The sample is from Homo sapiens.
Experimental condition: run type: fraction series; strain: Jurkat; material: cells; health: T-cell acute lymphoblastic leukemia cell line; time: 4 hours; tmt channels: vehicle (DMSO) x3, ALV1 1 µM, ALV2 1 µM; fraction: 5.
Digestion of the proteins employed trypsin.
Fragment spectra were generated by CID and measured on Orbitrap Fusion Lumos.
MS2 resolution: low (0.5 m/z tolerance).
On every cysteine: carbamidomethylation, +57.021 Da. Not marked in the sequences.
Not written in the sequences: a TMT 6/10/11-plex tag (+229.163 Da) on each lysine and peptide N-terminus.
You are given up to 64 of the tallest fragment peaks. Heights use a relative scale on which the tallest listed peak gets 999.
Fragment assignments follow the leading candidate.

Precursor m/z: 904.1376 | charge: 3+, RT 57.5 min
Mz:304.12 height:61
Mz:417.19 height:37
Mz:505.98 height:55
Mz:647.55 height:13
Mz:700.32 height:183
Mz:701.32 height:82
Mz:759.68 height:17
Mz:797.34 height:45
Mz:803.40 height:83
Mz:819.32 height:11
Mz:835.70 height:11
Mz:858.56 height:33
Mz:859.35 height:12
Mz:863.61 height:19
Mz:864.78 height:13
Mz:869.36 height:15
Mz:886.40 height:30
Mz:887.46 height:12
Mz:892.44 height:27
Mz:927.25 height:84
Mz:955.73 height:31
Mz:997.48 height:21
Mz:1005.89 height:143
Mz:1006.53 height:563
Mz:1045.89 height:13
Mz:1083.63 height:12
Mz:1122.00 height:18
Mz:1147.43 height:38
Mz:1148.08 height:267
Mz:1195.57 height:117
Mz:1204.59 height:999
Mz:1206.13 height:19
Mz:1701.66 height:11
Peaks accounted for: 304.12: y3 +PST, 417.19: y4 +L, 700.32: y7 +PGE, 858.56: y9 +GT, 505.98: b6^2, 927.25: b14^2, 955.73: b15^2 +G, 1006.53: b16^2 +T, 1204.59: b20^2, 1148.08: b19^2 or y21-H2O^2, 1195.57: b20-NH3^2 or b20-H2O^2, 701.32: y7 isotope
Leading candidate: APAPSKPGESQESQGTPGELPST (90%)
PTMs: only the fixed ones | Formula: C110[13C]8H190N28[15N]2O42 | Mass error: +1.7 ppm | Matched intensity: 81% | Bonds covered: 6 of 22 | Organism: Homo sapiens | Observed mass: 2709.391 Da | Order taken from the database: A1-K6, P7-Q14, P17-E19, P21-T23